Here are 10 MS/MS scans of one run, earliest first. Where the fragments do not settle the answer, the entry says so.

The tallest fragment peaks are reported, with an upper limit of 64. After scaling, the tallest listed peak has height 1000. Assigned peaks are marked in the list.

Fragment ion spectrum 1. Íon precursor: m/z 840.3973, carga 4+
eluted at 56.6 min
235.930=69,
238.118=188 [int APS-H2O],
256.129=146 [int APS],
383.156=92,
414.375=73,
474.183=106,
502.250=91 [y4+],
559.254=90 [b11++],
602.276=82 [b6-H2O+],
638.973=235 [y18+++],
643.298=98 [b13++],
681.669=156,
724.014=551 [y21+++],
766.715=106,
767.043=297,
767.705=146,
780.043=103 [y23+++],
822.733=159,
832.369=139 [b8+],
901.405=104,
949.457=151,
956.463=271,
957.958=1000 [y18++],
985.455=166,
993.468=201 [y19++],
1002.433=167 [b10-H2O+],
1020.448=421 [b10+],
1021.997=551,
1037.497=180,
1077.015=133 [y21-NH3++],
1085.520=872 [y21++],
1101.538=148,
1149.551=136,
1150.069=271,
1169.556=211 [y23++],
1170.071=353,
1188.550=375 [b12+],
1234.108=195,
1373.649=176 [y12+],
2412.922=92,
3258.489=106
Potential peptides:
* KSSETSPDSTPAPSAPASTNAPTNNKETSPEEK as its M+1 isotope [0.90]
Modifications: none | Intensity explained: 57% | Precursor neutral mass: 3357.560 Da (M+1 peak)

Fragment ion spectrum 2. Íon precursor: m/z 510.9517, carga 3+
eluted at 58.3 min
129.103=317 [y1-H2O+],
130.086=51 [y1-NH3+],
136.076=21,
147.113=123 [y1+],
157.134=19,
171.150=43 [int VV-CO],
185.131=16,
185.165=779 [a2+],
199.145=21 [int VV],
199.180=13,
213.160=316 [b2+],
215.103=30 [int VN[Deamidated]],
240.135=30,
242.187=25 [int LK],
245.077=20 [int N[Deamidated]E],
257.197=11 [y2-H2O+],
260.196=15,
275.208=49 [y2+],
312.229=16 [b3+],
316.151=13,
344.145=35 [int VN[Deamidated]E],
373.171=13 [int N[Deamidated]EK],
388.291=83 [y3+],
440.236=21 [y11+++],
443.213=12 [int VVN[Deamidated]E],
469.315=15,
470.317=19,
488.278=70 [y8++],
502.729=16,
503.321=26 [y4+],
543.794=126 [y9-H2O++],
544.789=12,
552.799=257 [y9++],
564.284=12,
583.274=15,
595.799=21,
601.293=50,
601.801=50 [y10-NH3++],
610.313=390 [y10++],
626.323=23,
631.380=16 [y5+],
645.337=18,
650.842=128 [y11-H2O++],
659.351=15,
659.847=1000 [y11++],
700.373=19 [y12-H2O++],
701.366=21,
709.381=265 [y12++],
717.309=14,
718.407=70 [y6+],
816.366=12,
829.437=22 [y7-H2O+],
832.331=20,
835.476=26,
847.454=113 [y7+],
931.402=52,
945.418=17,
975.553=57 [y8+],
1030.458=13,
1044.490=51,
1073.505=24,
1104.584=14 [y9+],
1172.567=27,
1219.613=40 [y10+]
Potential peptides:
* IVVN[Deamidated]EKESQDLKK [0.99]
Modifications: deamidation on N4 | Intensity explained: 88% | Precursor neutral mass: 1529.833 Da

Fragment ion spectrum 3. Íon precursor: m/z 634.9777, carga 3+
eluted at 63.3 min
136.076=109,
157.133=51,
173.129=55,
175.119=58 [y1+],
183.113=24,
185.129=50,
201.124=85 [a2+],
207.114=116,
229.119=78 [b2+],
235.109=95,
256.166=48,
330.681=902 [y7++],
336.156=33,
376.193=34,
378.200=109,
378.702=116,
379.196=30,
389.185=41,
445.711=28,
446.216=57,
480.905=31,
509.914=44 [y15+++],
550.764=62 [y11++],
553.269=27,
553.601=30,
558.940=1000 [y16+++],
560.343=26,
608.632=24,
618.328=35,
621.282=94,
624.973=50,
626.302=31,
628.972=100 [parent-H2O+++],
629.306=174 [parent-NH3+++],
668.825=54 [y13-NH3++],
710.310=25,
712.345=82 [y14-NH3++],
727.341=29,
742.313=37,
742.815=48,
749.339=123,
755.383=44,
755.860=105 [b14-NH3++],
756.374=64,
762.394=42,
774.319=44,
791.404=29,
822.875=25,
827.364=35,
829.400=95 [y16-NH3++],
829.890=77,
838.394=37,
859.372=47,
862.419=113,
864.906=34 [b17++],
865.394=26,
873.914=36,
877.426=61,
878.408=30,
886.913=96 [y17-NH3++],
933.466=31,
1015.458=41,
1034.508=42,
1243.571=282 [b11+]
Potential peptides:
* LDFSSPRPNNDGGR[Methyl]GGSR [0.35]
Precursor neutral mass: 1901.911 Da

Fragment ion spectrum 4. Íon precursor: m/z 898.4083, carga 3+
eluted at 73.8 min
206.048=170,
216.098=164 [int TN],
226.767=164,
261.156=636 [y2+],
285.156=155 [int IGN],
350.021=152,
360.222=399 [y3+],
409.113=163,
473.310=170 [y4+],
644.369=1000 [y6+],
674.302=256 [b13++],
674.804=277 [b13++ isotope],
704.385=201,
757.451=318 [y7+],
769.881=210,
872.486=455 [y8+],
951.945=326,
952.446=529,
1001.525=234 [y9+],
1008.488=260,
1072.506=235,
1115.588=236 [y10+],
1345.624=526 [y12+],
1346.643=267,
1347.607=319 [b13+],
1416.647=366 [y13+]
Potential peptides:
* KLGGSENNM[Oxidation]TNNADDNEDIGNLVNK as its M+1 isotope [0.85]
Modifications: oxidation on M9 | Intensity explained: 67% | Precursor neutral mass: 2692.203 Da (M+1 peak)

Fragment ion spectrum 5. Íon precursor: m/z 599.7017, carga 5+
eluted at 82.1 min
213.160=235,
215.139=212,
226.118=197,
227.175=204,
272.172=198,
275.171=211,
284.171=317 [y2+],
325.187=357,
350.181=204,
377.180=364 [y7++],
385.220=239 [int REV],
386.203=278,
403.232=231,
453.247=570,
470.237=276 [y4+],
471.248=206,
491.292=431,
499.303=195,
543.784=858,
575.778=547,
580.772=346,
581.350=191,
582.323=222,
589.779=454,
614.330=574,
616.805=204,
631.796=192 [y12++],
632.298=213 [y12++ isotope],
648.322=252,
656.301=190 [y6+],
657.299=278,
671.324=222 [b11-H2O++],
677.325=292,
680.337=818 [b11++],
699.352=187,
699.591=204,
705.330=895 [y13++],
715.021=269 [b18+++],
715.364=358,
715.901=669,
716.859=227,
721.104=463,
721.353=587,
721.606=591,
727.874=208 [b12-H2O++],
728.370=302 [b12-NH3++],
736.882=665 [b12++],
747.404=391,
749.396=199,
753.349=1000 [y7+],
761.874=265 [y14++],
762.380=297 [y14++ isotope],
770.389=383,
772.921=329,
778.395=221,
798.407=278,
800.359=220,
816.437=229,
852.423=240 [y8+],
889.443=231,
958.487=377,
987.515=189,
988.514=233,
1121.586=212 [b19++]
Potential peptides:
* ISNDSKW[Oxidation]REVQIIFSGHEVPGEGEHK [0.35]
Precursor neutral mass: 2993.472 Da

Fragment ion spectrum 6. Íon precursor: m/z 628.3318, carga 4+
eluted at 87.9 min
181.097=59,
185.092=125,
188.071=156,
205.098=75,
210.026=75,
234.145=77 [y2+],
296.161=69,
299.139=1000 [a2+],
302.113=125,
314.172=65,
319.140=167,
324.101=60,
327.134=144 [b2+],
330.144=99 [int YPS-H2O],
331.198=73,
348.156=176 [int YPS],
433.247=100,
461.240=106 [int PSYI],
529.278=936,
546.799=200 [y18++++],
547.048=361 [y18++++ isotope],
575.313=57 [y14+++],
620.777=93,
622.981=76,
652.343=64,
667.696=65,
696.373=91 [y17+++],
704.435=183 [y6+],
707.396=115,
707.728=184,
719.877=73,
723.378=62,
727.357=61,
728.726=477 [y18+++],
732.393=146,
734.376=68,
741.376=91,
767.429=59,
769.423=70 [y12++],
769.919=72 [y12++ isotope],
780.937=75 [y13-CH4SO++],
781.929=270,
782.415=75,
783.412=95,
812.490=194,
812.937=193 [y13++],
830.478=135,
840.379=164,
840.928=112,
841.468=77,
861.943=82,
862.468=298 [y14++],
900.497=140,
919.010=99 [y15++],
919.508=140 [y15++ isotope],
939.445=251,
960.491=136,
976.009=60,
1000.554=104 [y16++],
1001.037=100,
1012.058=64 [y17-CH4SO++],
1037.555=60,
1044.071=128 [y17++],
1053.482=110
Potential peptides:
* YYPSYIVSKNM[Oxidation]HLH[Carbamidomethyl]PLFLSK [0.15]
* YYPSYIVSKNM[Oxidation]H[Carbamidomethyl]LHPLFLSK [0.10]
* YYPSYIVSK[Carbamidomethyl]NM[Oxidation]HLHPLFLSK [0.10]
The doubt is over which residue is modified.
Precursor neutral mass: 2509.298 Da

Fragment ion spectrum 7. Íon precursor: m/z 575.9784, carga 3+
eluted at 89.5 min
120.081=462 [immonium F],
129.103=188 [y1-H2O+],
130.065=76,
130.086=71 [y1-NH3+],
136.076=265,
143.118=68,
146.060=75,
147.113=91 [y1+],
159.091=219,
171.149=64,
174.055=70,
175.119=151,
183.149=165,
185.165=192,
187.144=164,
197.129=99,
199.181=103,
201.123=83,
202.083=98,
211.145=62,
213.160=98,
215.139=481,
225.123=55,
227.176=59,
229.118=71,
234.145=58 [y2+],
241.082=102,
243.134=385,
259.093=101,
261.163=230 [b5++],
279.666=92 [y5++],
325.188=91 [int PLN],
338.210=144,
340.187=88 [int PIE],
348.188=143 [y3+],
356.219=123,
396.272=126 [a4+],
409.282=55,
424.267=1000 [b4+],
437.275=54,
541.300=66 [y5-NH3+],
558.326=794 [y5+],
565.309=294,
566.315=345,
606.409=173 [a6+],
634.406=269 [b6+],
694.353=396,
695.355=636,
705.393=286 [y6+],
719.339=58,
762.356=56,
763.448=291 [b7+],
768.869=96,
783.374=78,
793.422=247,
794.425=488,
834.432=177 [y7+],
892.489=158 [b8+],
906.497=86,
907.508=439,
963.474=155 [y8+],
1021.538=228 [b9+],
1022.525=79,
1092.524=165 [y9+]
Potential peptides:
* RGPIPIEEEFPLNSK [0.99]
Modifications: none | Intensity explained: 44% | Precursor neutral mass: 1724.913 Da

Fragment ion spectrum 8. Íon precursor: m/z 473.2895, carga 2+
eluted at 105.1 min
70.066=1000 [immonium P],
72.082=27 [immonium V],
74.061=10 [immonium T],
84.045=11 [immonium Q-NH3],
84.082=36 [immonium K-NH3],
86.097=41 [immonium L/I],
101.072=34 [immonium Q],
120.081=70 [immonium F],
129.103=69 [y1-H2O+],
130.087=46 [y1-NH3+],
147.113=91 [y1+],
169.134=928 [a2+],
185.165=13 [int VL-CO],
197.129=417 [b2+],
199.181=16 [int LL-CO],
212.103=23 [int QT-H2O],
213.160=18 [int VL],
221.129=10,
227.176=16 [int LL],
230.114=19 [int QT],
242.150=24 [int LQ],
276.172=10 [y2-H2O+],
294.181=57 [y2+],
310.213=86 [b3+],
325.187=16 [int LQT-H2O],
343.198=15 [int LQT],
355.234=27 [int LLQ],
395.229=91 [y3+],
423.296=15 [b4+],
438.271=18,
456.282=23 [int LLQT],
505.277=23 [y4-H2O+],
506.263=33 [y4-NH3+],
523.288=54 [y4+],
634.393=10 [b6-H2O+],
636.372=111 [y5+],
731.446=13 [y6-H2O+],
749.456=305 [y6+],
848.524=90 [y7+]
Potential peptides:
* PVLLQTFK [0.90]
Modifications: none | Intensity explained: 99% | Precursor neutral mass: 944.564 Da

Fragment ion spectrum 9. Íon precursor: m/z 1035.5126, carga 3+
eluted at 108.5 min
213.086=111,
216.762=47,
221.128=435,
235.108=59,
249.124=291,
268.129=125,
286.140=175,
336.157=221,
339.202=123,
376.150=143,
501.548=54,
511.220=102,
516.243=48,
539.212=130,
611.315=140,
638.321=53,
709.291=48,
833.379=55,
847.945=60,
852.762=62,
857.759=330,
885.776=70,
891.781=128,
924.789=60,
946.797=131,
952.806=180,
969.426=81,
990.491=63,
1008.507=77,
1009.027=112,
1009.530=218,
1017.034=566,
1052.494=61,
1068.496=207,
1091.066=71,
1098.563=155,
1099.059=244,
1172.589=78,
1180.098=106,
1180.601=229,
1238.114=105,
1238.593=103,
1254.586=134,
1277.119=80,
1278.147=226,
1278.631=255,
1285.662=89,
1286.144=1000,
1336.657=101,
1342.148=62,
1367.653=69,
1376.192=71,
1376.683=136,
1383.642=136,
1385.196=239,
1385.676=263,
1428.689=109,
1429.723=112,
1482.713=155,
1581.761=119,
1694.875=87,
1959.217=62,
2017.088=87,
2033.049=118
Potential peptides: unknown
Precursor neutral mass: 3103.516 Da

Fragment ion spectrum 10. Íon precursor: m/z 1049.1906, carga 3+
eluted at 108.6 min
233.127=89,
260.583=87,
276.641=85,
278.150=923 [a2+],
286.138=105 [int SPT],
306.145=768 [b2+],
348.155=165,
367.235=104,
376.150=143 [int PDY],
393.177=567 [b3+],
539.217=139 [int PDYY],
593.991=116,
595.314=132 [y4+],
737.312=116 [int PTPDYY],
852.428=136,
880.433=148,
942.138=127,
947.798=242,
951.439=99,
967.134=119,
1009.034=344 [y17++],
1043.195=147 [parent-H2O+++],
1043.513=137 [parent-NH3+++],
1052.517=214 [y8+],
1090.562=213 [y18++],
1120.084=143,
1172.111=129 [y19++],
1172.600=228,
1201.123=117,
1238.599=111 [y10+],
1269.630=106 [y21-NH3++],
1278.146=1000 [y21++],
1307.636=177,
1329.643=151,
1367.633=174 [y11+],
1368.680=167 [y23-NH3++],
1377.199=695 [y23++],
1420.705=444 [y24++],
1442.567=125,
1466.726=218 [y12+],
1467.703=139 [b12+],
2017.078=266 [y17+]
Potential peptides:
* [Carbamidomethyl]-TFSPTPDYYPLQLVVESVVNEDERYK [0.30]
Precursor neutral mass: 3144.550 Da

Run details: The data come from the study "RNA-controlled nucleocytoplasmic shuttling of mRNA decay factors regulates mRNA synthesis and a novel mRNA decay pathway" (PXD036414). The sample was prepared from Saccharomyces cerevisiae. Experimental condition: treatment: anti-FLAG pull-down (bait Xrn1-FLAG); extract: SDS-PAGE in-gel tryptic digest. Enzyme: trypsin. Precursors were fragmented using HCD; instrument: Q Exactive.